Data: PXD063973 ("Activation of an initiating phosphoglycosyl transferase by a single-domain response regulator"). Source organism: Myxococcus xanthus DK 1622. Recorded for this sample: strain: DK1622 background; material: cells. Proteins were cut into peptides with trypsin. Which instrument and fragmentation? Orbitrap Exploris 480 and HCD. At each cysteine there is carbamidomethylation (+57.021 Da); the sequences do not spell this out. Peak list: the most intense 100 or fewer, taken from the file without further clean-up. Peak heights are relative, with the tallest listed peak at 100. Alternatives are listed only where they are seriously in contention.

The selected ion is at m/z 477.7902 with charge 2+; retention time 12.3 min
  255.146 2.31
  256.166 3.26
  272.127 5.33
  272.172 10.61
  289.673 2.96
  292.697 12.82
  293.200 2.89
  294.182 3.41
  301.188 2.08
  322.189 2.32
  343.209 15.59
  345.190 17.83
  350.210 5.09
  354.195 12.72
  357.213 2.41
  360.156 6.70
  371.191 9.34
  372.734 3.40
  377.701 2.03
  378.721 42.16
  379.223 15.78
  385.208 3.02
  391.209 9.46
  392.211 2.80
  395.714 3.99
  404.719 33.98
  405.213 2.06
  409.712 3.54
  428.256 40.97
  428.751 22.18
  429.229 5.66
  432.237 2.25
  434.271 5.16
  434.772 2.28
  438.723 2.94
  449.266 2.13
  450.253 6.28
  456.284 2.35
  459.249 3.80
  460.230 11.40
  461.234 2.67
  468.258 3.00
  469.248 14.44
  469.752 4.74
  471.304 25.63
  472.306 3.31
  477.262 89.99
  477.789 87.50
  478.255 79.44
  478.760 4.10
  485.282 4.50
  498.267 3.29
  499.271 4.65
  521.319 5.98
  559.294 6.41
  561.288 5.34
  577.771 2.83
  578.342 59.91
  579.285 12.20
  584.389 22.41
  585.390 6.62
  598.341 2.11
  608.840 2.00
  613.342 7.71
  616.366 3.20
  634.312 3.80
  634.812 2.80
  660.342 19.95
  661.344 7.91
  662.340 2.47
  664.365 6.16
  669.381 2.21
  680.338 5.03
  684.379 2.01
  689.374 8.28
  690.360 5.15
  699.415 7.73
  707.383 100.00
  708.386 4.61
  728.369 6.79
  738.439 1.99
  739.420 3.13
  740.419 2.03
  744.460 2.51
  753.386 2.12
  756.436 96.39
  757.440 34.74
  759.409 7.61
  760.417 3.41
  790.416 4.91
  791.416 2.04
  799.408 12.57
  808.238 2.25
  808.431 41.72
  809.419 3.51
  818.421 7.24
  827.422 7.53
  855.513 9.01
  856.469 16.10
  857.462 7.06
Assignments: y2 +PR 272.172 | y3 +A 343.209 | y4 +K 471.304 | y5 +I 584.389 | y5++ 292.697 | y6 +D 699.415 | y6++ 350.210 | y7 +G 756.436 | y7++ 378.721 | y8 +V 855.513 | y8++ 428.256 | b3 +VVG 256.166 | b4 +D 371.191 | y2-NH3 255.146 | parent++ 477.789 | int DIK 357.213 | int VGDI 385.208 | y5++ isotope 293.200 | y7++ isotope 379.223 | y4 isotope 472.306 | y5 isotope 585.390 | y7 isotope 757.440
Putative IDs:
#1 VVGDIKAPR (almost certain, 99%)
Formula: C42H75N13O12; Bonds covered: 7 of 8; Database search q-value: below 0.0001; Protein: Bactofilin BacO (bacO, Q1D3H1); Species: Myxococcus xanthus
Likely also present: GVADGANVPR/2 at m/z 478.25, with y4 485.282 | y6 613.342 | y7 728.369 | y8 799.408